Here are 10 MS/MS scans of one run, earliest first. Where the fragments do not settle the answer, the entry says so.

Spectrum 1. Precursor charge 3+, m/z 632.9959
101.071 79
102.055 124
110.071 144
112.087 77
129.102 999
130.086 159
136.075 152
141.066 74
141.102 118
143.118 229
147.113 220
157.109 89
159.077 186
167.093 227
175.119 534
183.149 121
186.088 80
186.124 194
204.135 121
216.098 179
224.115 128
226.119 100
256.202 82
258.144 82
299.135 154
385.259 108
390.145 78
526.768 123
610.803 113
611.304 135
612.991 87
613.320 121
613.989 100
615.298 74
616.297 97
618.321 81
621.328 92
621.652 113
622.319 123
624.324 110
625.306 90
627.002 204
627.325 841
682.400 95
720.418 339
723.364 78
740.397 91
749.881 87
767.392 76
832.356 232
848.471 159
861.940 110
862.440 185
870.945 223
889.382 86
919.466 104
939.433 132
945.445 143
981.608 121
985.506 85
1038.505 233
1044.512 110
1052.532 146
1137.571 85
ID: RLEGC[Carbamidomethyl]SEIVLTH[Carbamidomethyl]GGRR, 0.70; or none of these, 0.30
Fragment matches: prec-17^3 at 627.325; y(1) at 175.119; b(7) at 832.356; y(15)^2 at 870.945; prec-18^3 at 627.002; y(15)-17^2 at 862.440; imm. H at 110.071; b(8) at 945.445; imm. E at 102.055; y(5)-17 at 622.319; b(15)^2 at 861.940; b(9) at 1044.512; y(6) at 740.397; y(1)-18 at 157.109; y(13)^2 at 749.881; y(6)-17 at 723.364; imm. R-17 at 112.087

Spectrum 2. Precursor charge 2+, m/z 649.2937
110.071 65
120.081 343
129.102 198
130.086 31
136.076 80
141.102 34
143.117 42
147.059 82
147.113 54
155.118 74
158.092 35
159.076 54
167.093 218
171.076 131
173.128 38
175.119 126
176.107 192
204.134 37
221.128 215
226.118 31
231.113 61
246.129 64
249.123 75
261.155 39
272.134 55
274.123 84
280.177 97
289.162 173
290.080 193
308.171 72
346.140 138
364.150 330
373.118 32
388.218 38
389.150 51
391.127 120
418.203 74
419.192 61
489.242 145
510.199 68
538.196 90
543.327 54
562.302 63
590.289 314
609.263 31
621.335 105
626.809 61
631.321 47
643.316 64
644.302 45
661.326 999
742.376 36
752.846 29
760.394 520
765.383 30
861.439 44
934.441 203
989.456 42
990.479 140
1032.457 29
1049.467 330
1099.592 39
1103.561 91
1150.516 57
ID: unknown

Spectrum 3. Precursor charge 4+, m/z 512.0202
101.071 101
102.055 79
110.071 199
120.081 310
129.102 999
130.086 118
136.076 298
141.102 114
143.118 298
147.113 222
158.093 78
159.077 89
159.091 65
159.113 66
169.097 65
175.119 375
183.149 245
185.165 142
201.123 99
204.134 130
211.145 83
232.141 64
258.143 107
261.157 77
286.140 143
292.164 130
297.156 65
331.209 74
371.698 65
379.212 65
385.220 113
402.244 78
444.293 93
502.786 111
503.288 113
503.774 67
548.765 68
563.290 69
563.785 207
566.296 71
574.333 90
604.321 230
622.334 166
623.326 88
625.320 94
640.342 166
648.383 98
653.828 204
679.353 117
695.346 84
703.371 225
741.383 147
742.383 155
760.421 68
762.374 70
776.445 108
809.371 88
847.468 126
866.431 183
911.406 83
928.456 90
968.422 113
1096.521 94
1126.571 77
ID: KQAGPASVPLKTE[Carbamidomethyl]EEFEK, 0.10; or KQAGPASVPLKTEE[Carbamidomethyl]EFEK, 0.10; or KQAGPASVPLKTEEE[Carbamidomethyl]FEK, 0.10; or none of these, 0.70
The doubt is over which residue is modified.
Fragment matches under the best match: y(1)-18 at 129.102; b(2)-18^2 at 120.081; y(11)^2 at 703.371; y(1) at 147.113; y(10)^2 at 653.828; b(7)-18 at 622.334; b(7) at 640.342; y(1)-17 at 130.086; b(4) at 385.220; y(7) at 968.422; y(2)-18 at 258.143; imm. Q at 101.071; y(8) at 1096.521; b(7)-17 at 623.326; imm. E at 102.055; y(8)^2 at 548.765; int(AGPA) at 297.156

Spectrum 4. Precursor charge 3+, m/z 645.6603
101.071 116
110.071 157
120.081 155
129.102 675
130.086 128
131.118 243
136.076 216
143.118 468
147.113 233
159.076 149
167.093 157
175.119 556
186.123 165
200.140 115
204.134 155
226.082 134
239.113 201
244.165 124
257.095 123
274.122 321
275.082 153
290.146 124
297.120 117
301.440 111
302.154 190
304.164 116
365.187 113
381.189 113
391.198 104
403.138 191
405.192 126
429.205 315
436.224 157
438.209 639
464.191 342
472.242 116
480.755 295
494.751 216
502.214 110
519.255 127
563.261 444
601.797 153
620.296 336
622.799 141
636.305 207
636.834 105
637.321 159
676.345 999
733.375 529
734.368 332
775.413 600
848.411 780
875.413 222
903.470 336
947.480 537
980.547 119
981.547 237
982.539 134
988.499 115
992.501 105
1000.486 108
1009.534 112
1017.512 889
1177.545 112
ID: THGIH[Carbamidomethyl]ASNIVDLTQTDR, 0.60; or [Carbamidomethyl]-THGIHASNIVDLTQTDR, 0.10; or none of these, 0.30
The doubt is over which residue is modified.
Fragment matches under the best match: y(7) at 848.411; b(8)^2 at 438.209; y(1) at 175.119; y(8) at 947.480; y(5) at 620.296; b(8)-18^2 at 429.205; b(8) at 875.413; b(9)^2 at 494.751; b(2) at 239.113; b(5)^2 at 302.154; imm. H at 110.071; b(11)^2 at 601.797; y(4) at 519.255; y(2) at 290.146; imm. Q at 101.071; b(9) at 988.499; b(7)^2 at 381.189; y(3) at 391.198

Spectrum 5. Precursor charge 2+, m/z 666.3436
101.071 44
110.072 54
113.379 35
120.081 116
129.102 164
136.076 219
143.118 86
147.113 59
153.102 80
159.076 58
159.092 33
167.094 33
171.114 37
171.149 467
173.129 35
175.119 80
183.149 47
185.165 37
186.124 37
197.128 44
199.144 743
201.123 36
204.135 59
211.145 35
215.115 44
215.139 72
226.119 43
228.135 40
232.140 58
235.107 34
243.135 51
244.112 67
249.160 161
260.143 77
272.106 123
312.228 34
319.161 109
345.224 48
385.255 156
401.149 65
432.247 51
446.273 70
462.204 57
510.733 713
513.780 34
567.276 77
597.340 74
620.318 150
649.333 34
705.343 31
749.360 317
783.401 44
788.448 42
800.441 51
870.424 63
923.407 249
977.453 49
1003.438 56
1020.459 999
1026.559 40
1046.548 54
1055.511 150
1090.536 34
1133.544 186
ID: no reliable match

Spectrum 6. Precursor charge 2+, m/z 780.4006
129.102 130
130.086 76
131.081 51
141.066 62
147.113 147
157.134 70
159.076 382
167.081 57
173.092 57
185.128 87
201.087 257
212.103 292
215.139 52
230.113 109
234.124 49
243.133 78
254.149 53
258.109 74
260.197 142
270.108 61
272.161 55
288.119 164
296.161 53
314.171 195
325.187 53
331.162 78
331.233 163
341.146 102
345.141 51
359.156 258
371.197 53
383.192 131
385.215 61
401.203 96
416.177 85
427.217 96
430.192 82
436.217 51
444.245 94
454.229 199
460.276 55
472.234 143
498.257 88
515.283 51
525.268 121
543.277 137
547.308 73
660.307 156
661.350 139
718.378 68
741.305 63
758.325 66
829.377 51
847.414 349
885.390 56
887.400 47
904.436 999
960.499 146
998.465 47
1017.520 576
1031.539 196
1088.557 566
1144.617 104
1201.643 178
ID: ASAELALGE[Carbamidomethyl]NSEALK, 0.75; or none of these, 0.25
Fragment matches: y(8) at 904.436; y(9) at 1017.520; y(10) at 1088.557; b(2) at 159.076; y(7) at 847.414; b(3)-18 at 212.103; b(4) at 359.156; int(AE) at 201.087; b(5)-18 at 454.229; int(AEL) at 314.171; y(11) at 1201.643; int(SAE) at 288.119; y(3) at 331.233; y(1) at 147.113; y(2) at 260.197; y(6) at 661.350; b(6) at 543.277; y(1)-18 at 129.102; b(6)-18 at 525.268; b(3) at 230.113; b(4)-18 at 341.146; int(SAEL) at 401.203; int(LA) at 185.128; a(4) at 331.162; int(EL) at 243.133; y(1)-17 at 130.086; y(5) at 547.308; int(LA-28) at 157.134; b(2)-18 at 141.066; int(SAE-18) at 270.108; int(AE-28) at 173.092; y(4) at 460.276; int(AEL-18) at 296.161; int(EL-28) at 215.139; a(6) at 515.283; a(2) at 131.081

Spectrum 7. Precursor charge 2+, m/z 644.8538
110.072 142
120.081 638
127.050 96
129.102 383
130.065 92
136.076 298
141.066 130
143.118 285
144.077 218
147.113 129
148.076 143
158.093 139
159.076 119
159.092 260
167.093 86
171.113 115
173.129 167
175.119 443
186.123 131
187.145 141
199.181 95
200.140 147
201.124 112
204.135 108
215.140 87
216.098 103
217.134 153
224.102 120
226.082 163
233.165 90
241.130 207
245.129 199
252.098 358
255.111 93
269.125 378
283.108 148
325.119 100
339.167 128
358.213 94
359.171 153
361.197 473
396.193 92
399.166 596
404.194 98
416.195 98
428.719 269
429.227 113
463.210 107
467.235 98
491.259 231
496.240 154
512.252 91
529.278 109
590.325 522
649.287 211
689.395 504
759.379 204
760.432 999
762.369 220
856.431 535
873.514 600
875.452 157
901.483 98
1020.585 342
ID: [Carbamidomethyl]-NPFLAVVTTNR, 0.25; or none of these, 0.75
Fragment matches: y(7) at 760.432; imm. F at 120.081; y(8) at 873.514; b(3)-17 at 399.166; y(5) at 590.325; y(6) at 689.395; y(1) at 175.119; b(2) at 269.125; b(2)-17 at 252.098; y(9) at 1020.585; int(AV-28) at 143.118; y(4) at 491.259; a(1) at 144.077; a(2) at 241.130; int(PF) at 245.129; int(VT-28) at 173.129; int(PF-28) at 217.134; y(1)-17 at 158.093; int(AV) at 171.113; int(VT) at 201.124; b(4) at 529.278; int(TN) at 216.098; b(3) at 416.195; int(PFL) at 358.213; b(4)-17 at 512.252

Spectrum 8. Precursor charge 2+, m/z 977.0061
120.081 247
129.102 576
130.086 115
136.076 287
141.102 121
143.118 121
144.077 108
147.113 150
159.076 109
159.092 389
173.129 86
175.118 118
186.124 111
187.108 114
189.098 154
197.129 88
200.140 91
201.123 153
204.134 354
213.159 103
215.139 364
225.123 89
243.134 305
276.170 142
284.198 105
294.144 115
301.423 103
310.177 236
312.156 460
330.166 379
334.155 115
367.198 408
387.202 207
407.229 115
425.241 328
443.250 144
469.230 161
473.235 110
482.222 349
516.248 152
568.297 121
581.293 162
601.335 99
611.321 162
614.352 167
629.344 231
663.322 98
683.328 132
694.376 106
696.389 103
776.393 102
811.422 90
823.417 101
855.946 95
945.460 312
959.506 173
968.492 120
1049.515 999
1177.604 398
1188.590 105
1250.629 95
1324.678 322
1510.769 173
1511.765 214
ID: EISLWFKPEELVD[Carbamidomethyl]YK, 0.50; or EISLWFKPEELVDYK[Carbamidomethyl], 0.15; or none of these, 0.35
The doubt is over which residue is modified.
Fragment matches under the best match: y(8) at 1049.515; y(1)-18 at 129.102; b(3)-18 at 312.156; y(9) at 1177.604; imm. W at 159.092; b(3) at 330.166; a(2) at 215.139; y(3) at 482.222; b(4)-18 at 425.241; y(10) at 1324.678; b(2) at 243.134; imm. Y at 136.076; imm. F at 120.081; y(2) at 310.177; y(11) iso1 at 1511.765; int(SLW) at 387.202; y(11) at 1510.769; y(4) at 581.293; b(5)-18 at 611.321; int(PEEL) at 469.230; int(IS) at 201.123; y(1) at 147.113; b(4) at 443.250; int(FK) at 276.170; int(PEELV) at 568.297; prec-17^2 at 968.492; int(WF) at 334.155; y(1)-17 at 130.086; y(5) at 694.376; int(LV) at 213.159; b(6) at 776.393; y(6) at 823.417; y(13)^2 at 855.946; b(2)-18 at 225.123; int(IS-28) at 173.129

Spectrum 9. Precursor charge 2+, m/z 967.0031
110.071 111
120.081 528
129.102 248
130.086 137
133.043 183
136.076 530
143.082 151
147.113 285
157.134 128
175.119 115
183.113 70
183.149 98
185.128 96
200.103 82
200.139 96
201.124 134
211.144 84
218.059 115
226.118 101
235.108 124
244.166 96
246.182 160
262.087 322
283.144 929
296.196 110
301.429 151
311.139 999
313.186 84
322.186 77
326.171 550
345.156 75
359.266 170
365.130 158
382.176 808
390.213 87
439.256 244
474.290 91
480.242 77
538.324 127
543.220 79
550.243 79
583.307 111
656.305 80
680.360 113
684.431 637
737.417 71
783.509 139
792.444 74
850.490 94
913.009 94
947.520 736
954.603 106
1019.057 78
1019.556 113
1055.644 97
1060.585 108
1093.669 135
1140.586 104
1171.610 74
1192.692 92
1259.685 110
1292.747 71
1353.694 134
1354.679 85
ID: [Carbamyl]-SMLGELAQIPGLSLDFAK, 0.35; or none of these, 0.65
Fragment matches: y(9) at 947.520; imm. F at 120.081; b(2) at 262.087; y(1) at 147.113; y(1)-18 at 129.102; y(1)-17 at 130.086; y(2)-17 at 201.124; y(6) at 680.360; int(PGLSLD) at 583.307; y(12) at 1259.685; y(10) at 1060.585; b(11) at 1140.586; y(2)-18 at 200.139; int(LAQ) at 313.186; b(6)-18 at 656.305; b(5)-18 at 543.220; y(4) at 480.242

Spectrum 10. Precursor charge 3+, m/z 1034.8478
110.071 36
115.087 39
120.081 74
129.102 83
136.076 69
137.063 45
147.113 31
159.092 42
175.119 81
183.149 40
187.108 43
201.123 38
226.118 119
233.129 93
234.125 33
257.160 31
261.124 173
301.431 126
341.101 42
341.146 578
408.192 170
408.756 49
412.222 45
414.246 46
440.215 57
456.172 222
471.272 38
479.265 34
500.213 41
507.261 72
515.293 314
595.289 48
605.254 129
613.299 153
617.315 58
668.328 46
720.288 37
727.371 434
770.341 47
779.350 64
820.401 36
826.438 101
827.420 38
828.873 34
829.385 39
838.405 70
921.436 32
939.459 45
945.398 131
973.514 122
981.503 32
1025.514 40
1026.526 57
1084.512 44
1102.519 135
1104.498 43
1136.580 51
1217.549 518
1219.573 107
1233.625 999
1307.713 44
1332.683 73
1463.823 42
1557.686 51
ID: IPDWTPQTYDPQDVLVPYFVPDTPAAR at M+1, 0.99
Formula: C145H209N33O43
Cleavages seen: 15 of 26
Source protein: N-sulfoglucosamine sulfohydrolase (SGSH, F6RC31)
Location: 228-254
Order not fixed by the main ion series: I1-T5, P6-Q7, P11-D13, V14-L15, P21-D22, P24-A26
Fragment matches: y(11) at 1233.625; int(DPQ) at 341.146; b(10) at 1217.549; y(7) at 727.371; y(5) at 515.293; int(DPQD) at 456.172; int(PY) at 261.124; int(PYF) at 408.192; b(5) at 613.299; b(9) at 1102.519; int(PQTYD) at 605.254; y(9) at 973.514; int(PQ) at 226.118; y(8) at 826.438; int(PY-28) at 233.129; y(1) at 175.119; imm. F at 120.081; y(12) at 1332.683; int(VPYF) at 507.261; b(7) at 838.405; imm. Y at 136.076; y(11)^2 at 617.315; int(PQDV) at 440.215; b(13) at 1557.686; y(10) at 1136.580; b(5)-18 at 595.289; y(4) at 414.246; b(8) at 939.459; b(9)-18 at 1084.512; imm. W at 159.092; int(PDWT) at 500.213; a(2) at 183.149; b(7)-18 at 820.401; b(8)-18 at 921.436

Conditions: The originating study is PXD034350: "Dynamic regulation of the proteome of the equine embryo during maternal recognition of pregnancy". Organism(s): Equus caballus. The sample: material: embryo (conceptus). The proteins underwent trypsin digestion. Fragment spectra were generated by HCD and measured on Q Exactive HF.